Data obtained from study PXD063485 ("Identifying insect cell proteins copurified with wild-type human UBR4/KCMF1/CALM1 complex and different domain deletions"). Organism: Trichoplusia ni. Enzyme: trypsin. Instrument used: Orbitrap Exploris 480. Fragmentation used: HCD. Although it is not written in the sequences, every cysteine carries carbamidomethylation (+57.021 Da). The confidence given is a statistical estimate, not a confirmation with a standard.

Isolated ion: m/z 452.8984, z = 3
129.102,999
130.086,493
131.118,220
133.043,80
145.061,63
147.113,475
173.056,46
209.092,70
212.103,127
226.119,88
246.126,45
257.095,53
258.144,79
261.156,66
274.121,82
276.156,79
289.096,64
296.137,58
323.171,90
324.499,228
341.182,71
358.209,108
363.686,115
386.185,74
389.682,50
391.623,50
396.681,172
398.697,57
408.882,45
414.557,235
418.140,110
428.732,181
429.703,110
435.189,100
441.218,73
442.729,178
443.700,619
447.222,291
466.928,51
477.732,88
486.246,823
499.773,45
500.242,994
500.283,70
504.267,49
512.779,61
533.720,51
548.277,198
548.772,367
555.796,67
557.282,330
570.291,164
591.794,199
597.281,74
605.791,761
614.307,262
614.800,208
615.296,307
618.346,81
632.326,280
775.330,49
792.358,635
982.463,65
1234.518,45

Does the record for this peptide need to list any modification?
No, none.

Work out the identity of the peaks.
[(129.102, "y1-18"), (130.086, "y1-17"), (133.043, "Imm-C(cam)"), (147.113, "y1"), (212.103, "int(PN)"), (246.126, "int(CL-28)"), (261.156, "y2"), (274.121, "int(CL)"), (341.182, "y3-17"), (358.209, "y3"), (363.686, "b6^2"), (386.185, "b3"), (414.557, "y10^3"), (435.189, "b7-17^2"), (443.700, "b7^2"), (447.222, "precursor-17^3"), (500.242, "b8^2"), (548.772, "b9^2"), (555.796, "y9-17^2"), (597.281, "b10-17^2"), (605.791, "b10^2"), (982.463, "b8-17")]

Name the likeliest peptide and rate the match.
DNRSPRCLPNK, 99%